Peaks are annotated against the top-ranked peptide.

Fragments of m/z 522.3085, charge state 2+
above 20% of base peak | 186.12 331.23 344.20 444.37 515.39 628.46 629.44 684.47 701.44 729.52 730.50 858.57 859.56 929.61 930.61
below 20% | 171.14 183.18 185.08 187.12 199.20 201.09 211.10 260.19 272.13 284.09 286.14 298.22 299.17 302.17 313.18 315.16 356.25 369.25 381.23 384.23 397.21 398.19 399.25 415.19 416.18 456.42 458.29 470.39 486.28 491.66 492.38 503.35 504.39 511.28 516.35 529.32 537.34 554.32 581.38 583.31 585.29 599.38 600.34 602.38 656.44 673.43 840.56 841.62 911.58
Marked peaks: 260.19 [y2 +LK] | 331.23 [y3 +A] | 444.37 [y4 +I] | 515.39 [y5 +A] | 628.46 [y6 +L] | 729.52 [y7 +T] | 858.57 [y8 +E] | 929.61 [y9 +A] | 186.12 [b2 +(+43.01)-AA] | 315.16 [b3 +E] | 416.18 [b4 +T] | 529.32 [b5 +L] | 600.34 [b6 +A] | 840.56 [y8-18] | 911.58 [y9-18] | 398.19 [b4-18] | 511.28 [b5-18] | 516.35 [y5 13C] | 629.44 [y6 13C] | 730.50 [y7 13C] | 859.56 [y8 13C] | 930.61 [y9 13C]
Sequence: (+43.01)-AAETLAIALK
Certainty: moderate

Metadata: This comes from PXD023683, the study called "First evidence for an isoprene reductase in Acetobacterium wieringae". Sample details: organism: enrichment culture (Acetobacterium wieringae and Comamonas sp.); material: cells; medium: H2/bicarbonate minimal medium; treatment: no isoprene; time: 10 days. Protein digestion was performed with trypsin. Spectra were acquired by HCD fragmentation; the instrument was Orbitrap Fusion Lumos. Fragment tolerance: 0.5 m/z.